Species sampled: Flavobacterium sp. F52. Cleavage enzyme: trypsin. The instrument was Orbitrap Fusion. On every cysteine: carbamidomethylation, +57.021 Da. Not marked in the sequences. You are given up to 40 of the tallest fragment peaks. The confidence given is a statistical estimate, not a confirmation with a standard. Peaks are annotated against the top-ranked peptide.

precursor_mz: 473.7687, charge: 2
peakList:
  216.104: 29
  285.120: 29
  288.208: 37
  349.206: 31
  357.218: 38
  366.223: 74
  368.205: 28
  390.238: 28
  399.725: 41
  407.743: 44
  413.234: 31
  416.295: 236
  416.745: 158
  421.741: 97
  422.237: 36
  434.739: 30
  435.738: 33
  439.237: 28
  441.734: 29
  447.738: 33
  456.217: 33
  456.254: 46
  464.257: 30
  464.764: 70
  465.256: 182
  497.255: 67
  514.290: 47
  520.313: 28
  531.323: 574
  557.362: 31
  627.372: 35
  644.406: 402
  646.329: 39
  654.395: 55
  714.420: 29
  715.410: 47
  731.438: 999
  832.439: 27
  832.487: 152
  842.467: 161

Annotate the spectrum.
y3 (416.30), y4 (531.32), y5 (644.41), y6 (731.44), y6²⁺ (366.22), y7 (832.49), y7²⁺ (416.75), y4-NH3 (514.29), y6-NH3 (714.42), y6-H2O²⁺ (357.22), y7-H2O²⁺ (407.74), b3-H2O (285.12), prec-H2O²⁺ (464.76), prec-NH3²⁺ (465.26)

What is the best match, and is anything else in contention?
NTSIDKLR 99%

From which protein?
RNA polymerase sigma factor (NU08_2319, A0A444VYT8, Flavobacterium anhuiense), residues 78 to 85 (not unique: other genes encoding it, 1).

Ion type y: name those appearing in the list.
y3, y4, y5, y6 and y7.

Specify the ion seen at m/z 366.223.
m/z 366.223 is y6²⁺: the last 6 residues (SIDKLR), charge 2+.

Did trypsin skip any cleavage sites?
Yes: after K6 (1 in all).